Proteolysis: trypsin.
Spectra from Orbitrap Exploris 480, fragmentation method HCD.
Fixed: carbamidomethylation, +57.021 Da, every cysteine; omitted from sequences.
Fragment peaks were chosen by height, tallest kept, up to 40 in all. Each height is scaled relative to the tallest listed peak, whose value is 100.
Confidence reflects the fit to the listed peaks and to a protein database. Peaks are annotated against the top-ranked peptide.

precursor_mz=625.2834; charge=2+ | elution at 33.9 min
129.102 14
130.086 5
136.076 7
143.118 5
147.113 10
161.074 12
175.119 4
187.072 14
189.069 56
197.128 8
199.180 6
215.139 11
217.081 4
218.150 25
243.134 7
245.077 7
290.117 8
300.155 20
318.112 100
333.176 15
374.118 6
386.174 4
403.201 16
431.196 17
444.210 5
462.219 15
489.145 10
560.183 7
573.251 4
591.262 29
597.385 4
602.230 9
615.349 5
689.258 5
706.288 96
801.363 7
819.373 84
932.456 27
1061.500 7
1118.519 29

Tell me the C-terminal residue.
Lysine, symbol K.

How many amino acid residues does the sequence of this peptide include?
Residue count: 11.

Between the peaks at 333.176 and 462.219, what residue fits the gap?
Here the gap is 129.043, a match for glutamate (E) with its residue mass of 129.043.

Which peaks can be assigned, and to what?
147.113 y1; 218.150 y2; 333.176 y3; 462.219 y4; 591.262 y5; 706.288 y6; 819.373 y7; 932.456 y8; 1061.500 y9; 1118.519 y10; 189.069 b2; 318.112 b3; 431.196 b4; 129.102 y1-H2O; 130.086 y1-NH3; 444.210 y4-H2O; 573.251 y5-H2O; 689.258 y6-NH3; 801.363 y7-H2O; 161.074 a2; 290.117 a3; 403.201 a4; 187.072 GE internal; 215.139 EI-CO internal; 217.081 N(deam)E-CO internal; 243.134 EI internal; 245.077 N(deam)E internal; 300.155 GEI internal; 374.118 N(deam)EE internal; 489.145 N(deam)EED internal

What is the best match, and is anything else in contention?
MGEIIN(deam)EEDAK (very high, 99%)